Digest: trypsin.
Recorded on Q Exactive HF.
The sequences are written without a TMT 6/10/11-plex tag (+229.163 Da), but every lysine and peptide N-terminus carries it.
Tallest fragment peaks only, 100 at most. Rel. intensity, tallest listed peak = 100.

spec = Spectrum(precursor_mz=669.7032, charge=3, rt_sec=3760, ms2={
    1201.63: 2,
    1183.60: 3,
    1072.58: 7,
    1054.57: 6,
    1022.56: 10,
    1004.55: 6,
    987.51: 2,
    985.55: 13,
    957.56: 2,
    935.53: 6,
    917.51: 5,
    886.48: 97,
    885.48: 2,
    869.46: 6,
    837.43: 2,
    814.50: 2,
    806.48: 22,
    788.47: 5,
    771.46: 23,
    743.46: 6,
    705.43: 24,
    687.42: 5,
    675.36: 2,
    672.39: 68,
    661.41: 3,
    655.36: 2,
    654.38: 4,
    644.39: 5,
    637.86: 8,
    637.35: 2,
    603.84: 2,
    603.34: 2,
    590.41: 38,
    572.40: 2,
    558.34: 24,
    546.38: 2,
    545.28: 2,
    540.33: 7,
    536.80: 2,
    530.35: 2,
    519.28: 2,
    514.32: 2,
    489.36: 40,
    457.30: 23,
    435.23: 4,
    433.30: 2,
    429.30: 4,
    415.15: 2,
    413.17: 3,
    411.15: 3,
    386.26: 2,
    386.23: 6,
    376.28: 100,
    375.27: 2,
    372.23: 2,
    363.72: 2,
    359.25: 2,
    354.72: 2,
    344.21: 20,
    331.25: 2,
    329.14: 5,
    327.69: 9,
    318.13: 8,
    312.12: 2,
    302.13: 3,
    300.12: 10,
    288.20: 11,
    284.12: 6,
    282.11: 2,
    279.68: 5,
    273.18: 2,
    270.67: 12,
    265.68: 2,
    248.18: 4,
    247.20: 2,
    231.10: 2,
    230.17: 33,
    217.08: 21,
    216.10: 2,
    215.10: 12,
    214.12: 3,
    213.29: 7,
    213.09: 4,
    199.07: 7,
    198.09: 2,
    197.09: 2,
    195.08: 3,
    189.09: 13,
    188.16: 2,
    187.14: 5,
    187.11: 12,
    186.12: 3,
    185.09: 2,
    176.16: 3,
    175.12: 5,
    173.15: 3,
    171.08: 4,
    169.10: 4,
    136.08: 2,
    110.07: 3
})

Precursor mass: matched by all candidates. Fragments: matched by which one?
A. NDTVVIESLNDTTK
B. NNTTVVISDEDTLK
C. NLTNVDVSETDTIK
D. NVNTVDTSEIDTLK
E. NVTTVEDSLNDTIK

Selected: C, NLTNVDVSETDTIK. A count of matched b and y ions gives 2 for A, 5 for B, 16 for C, 6 for D and 5 for E.

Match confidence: 99%
Explained peaks:
* 376.28 = y1
* 489.36 = y2
* 590.41 = y3
* 705.43 = y4
* 806.48 = y5
* 935.53 = y6
* 1022.56 = y7
* 344.21 = b1
* 457.30 = b2
* 558.34 = b3
* 672.39 = b4
* 771.46 = b5
* 886.48 = b6
* 985.55 = b7
* 1072.58 = b8
* 1201.63 = b9
* 359.25 = y1-NH3
* 572.40 = y3-H2O
* 687.42 = y4-H2O
* 788.47 = y5-H2O
* 917.51 = y6-H2O
* 1004.55 = y7-H2O
* 540.33 = b3-H2O
* 654.38 = b4-H2O
* 655.36 = b4-NH3
* 869.46 = b6-NH3
* 1054.57 = b8-H2O
* 429.30 = a2
* 530.35 = a3
* 644.39 = a4
* 743.46 = a5
* 957.56 = a7
* 169.10 = int VS-H2O
* 186.12 = int NV-CO
* 187.11 = int VS
* 189.09 = int SE-CO
* 198.09 = int TN-H2O
* 199.07 = int SE-H2O
* 213.09 = int ET-H2O
* 214.12 = int NV
* 215.10 = int VD
* 216.10 = int TN
* 217.08 = int SE
* 231.10 = int ET
* 284.12 = int DVS-H2O
* 300.12 = int SET-H2O
* 302.13 = int DVS
* 318.13 = int SET
* 329.14 = int NVD
* 230.17 = cleaved tag